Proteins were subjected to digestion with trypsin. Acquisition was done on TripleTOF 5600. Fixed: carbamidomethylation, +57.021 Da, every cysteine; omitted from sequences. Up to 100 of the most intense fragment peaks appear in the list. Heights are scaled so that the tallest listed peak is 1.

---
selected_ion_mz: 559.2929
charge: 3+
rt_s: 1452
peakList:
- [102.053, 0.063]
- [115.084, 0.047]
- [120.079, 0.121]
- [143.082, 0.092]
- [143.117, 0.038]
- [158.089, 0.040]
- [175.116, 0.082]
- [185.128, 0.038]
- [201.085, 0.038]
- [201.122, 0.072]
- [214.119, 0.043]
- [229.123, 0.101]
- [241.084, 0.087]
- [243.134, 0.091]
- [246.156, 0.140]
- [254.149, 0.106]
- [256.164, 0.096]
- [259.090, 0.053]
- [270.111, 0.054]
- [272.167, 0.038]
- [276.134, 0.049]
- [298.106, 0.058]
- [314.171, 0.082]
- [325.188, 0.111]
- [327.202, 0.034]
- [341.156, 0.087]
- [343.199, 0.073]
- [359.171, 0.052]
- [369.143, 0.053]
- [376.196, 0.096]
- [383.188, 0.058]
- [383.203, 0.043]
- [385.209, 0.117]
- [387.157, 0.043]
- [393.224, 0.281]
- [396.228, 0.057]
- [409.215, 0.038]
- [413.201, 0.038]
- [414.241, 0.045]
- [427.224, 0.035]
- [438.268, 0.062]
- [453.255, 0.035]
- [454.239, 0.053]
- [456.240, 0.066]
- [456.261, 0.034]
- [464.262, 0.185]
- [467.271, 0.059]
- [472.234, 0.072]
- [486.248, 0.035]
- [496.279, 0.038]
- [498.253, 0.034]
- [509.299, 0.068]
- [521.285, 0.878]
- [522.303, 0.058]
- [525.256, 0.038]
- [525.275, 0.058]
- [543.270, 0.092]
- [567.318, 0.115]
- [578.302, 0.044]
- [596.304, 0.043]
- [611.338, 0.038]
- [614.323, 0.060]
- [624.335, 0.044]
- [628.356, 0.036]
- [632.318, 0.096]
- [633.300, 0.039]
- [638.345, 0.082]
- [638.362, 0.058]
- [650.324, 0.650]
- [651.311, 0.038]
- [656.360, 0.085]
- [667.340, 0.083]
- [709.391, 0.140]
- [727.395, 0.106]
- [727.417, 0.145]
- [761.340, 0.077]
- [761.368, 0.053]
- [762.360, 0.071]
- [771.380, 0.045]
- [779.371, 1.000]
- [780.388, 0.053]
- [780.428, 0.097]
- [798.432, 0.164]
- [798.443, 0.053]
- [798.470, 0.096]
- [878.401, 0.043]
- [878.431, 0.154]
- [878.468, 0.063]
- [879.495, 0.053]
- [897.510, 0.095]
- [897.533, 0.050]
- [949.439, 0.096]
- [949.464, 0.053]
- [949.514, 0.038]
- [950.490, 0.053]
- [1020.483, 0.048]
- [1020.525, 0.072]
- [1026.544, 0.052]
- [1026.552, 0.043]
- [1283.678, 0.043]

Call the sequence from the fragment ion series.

At charge 3+, a precursor m/z of 559.2929 gives a neutral mass of 1674.857 Da.

y series (read from the C-terminus; start 19.018, water plus a proton):
y1 175.116: +156.098 = R
y2 246.156: +71.040 = A
y3 393.224: +147.068 = F
y4 464.262: +71.038 = A
y5 521.285: +57.023 = G
y6 650.324: +129.039 = E
y7 779.371: +129.047 = E
y8 878.431: +99.060 = V
y9 949.464: +71.033 = A
What is left from the last y ion to MH+: 726.40 = an unresolved gap

The b ladder begins at 1.007 (a proton) and is read from the N-terminus:
b2 143.082: +142.075 = maybe A + A
b3 256.164: +113.082 = L/I
b4 385.209: +129.045 = E
b5 456.240: +71.031 = A
b6 543.270: +87.030 = S
b7 656.360: +113.090 = L/I
b8 727.395: +71.035 = A
b9 798.432: +71.037 = A
b10 897.510: +99.078 = V
b11 1026.544: +129.034 = E

Reading, N- to C-terminus: [142.075]LEASLAAVEEGAFAR (unresolved stretches are given as masses). I and L are not distinguished.

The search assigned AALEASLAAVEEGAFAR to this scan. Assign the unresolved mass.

AA weighs 142.074, for the gap of 142.075.
Whole peptide: calculated 1674.858 Da, measured 1674.857.

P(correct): 99%
Explained peaks:
102.053 imm E
120.079 imm F
143.082 b2
158.089 y1-NH3
175.116 y1
185.128 int AL
201.085 int EA
201.122 int SL
243.134 int LE
246.156 y2
256.164 b3
259.090 int EE
276.134 int GAF
314.171 int ALE
343.199 int ASLA
376.196 y3-NH3
385.209 b4
393.224 y3
456.240 b5
464.262 y4
521.285 y5
525.275 b6-H2O
543.270 b6
632.318 y6-H2O
633.300 y6-NH3
638.345 b7-H2O
650.324 y6
656.360 b7
709.391 b8-H2O
727.395 b8
761.368 y7-H2O
779.371 y7
780.428 b9-H2O
798.432 b9
878.431 y8
879.495 b10-H2O
897.510 b10
949.464 y9
1020.525 y10
1026.544 b11